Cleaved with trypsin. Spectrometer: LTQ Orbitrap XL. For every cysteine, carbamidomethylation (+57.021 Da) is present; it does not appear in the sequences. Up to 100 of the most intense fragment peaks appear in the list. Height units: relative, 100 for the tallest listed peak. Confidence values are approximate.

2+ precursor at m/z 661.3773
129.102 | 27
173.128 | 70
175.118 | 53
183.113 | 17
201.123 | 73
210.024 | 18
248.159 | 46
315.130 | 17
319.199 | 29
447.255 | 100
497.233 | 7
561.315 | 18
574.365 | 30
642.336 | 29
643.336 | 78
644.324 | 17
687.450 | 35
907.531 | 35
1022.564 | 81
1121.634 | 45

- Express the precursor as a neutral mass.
  The calculation (m/z − 1.00728) × 2 returns 1320.740 Da.

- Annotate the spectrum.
  175.118 (y1) | 574.365 (y5) | 687.450 (y6) | 907.531 (y8) | 1022.564 (y9) | 1121.634 (y10) | 561.315 (y10²⁺) | 201.123 (b2) | 183.113 (b2-H2O) | 173.128 (a2)

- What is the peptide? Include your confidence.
  VTVDGYIITGKR
Probability: 0.99
Other candidates: nothing close